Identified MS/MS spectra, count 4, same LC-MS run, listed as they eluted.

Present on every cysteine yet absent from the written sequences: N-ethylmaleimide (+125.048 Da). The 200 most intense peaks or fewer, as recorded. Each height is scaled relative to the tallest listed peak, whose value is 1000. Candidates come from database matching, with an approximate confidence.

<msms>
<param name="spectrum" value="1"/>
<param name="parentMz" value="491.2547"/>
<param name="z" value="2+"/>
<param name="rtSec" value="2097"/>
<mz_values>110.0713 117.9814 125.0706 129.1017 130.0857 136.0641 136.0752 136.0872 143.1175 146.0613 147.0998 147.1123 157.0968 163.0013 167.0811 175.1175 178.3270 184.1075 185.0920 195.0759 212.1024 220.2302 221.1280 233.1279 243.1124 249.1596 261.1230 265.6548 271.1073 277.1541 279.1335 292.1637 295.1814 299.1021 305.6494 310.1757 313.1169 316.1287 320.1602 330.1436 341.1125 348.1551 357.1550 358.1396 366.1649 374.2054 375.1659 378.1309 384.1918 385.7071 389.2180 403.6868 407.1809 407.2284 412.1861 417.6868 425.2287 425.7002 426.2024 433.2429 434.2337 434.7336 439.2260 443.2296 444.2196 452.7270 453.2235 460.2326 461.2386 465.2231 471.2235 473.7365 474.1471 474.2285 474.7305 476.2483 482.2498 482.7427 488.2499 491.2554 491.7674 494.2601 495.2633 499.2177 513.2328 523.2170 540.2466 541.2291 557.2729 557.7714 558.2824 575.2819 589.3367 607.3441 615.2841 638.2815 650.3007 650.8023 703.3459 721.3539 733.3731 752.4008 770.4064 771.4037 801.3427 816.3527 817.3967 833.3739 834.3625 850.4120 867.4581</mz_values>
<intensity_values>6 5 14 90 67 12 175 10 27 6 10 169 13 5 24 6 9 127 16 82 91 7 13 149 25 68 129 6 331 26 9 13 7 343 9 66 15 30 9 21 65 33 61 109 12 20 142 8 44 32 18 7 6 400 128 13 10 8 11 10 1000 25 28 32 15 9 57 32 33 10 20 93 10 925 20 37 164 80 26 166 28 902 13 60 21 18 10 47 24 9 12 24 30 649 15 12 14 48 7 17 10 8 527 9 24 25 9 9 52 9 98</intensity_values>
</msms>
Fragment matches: 147.11 [y1], 310.18 [y2], 407.23 [y3], 494.26 [y4], 607.34 [y5], 770.41 [y6], 385.71 [y6^2], 867.46 [y7], 434.23 [y7^2], 212.10 [b2], 375.17 [b3], 488.25 [b4], 575.28 [b5], 129.10 [y1-H2O], 130.09 [y1-NH3], 292.16 [y2-H2O], 389.22 [y3-H2O], 476.25 [y4-H2O], 589.34 [y5-H2O], 752.40 [y6-H2O], 425.23 [y7-H2O^2], 195.08 [b2-NH3], 357.16 [b3-H2O], 358.14 [b3-NH3], 471.22 [b4-NH3], 557.27 [b5-H2O], 184.11 [a2], 482.25 [precursor-H2O^2], 482.74 [precursor-NH3^2], 491.26 [precursor^2], 157.10 [int. SP-CO], 167.08 [int. SP-H2O], 185.09 [int. SP], 233.13 [int. PY-CO], 249.16 [int. YI-CO], 261.12 [int. PY], 277.15 [int. YI], 330.14 [int. SPY-H2O], 348.16 [int. SPY], 374.21 [int. PYI], 461.24 [int. PYIS], 721.35 [int. PYISPY], 136.08 [immonium Y], 434.73 [y7^2 isotope], 495.26 [y4 isotope], 771.40 [y6 isotope]
Proposed sequence: NPYISPYK
Reliability: almost certain
Formula: C47H68N10O13
Backbone bonds with an ion: 7 of 7
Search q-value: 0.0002

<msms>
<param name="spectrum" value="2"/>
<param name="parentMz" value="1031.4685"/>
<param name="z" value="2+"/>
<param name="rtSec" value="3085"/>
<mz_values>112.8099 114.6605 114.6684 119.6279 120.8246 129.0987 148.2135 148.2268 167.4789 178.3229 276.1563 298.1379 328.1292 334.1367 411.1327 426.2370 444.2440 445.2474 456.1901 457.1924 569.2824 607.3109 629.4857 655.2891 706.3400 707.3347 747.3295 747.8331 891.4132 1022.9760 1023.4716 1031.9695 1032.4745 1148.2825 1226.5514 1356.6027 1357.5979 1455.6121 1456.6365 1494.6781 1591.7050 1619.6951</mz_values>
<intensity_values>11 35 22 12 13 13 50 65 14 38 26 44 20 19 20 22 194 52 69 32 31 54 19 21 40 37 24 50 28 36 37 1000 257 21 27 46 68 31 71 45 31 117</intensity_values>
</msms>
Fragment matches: 276.16 [y2], 444.24 [y4], 607.31 [y5], 1356.60 [y13], 747.33 [y14^2], 328.13 [b2], 456.19 [b3], 569.28 [b4], 706.34 [b5], 891.41 [b8], 1455.61 [b13], 426.24 [y4-H2O], 655.29 [b12-NH3^2], 1022.98 [precursor-NH3^2], 298.14 [int. PAE], 445.25 [y4 isotope], 457.19 [b3 isotope], 1023.47 [precursor-NH3^2 isotope], 1357.60 [y13 isotope]
Proposed sequence: CVQIHGGAGYNTEYPAEK
Reliability: highly likely
Formula: C90H132N24O30S
Backbone bonds with an ion: 8 of 17
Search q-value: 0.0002

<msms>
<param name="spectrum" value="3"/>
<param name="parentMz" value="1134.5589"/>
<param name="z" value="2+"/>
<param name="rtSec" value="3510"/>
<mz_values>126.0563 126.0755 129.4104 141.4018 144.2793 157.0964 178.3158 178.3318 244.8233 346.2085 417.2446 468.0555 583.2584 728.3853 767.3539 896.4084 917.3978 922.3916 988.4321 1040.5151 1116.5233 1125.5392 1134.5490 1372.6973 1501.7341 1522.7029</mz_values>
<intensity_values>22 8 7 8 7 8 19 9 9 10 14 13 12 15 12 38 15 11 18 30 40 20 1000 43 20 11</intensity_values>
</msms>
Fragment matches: 346.21 [y3], 417.24 [y4], 728.39 [y7], 1372.70 [y13], 1501.73 [y14], 1040.52 [y20^2], 767.35 [b8], 896.41 [b9], 1522.70 [b15-H2O], 1125.54 [precursor-H2O^2], 1134.55 [precursor^2]
Proposed sequence: STPASSVHEPFAELSPDVAAQK
Reliability: highly likely
Formula: C99H154N26O35
Backbone bonds with an ion: 6 of 21
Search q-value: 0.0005
Species: Rhodotorula toruloides

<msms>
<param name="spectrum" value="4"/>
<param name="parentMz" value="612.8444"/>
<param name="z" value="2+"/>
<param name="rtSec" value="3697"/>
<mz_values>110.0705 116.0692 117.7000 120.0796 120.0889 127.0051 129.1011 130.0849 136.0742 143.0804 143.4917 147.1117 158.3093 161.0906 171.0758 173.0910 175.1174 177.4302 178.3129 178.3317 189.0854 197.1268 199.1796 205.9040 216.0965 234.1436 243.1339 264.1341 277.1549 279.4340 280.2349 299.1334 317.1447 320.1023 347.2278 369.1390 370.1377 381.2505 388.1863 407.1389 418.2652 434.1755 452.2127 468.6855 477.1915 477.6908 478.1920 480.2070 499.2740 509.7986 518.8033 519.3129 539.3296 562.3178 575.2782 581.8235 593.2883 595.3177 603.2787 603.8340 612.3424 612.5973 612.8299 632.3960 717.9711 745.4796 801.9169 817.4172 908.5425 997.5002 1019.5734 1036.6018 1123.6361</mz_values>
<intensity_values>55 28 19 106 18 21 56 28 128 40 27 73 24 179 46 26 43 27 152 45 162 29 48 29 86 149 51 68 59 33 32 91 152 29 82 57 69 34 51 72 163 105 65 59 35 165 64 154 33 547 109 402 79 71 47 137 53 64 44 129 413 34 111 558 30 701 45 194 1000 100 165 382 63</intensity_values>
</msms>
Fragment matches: 147.11 [y1], 234.14 [y2], 347.23 [y3], 418.27 [y4], 519.31 [y5], 632.40 [y6], 745.48 [y7], 908.54 [y8], 1036.60 [y9], 518.80 [y9^2], 1123.64 [y10], 562.32 [y10^2], 189.09 [b2], 317.14 [b3], 480.21 [b4], 593.29 [b5], 129.10 [y1-H2O], 130.08 [y1-NH3], 1019.57 [y9-NH3], 509.80 [y9-H2O^2], 171.08 [b2-H2O], 299.13 [b3-H2O], 575.28 [b5-H2O], 161.09 [a2], 452.21 [a4], 603.83 [precursor-H2O^2], 173.09 [int. TA], 216.10 [int. SQ], 277.15 [int. YL], 136.07 [immonium Y]
Proposed sequence: TSQYLLTALSK
Reliability: almost certain
Formula: C55H93N13O18
Backbone bonds with an ion: 10 of 10
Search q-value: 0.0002
Species: Rhodotorula toruloides

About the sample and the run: The study covers Yarrowia lipolytica and Rhodotorula toruloides. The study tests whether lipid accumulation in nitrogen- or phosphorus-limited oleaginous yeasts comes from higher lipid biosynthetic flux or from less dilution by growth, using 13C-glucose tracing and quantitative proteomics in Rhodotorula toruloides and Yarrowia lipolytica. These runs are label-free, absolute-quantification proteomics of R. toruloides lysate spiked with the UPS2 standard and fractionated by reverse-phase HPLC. Enzymatic digestion was performed using trypsin. Fragmentation technique: HCD.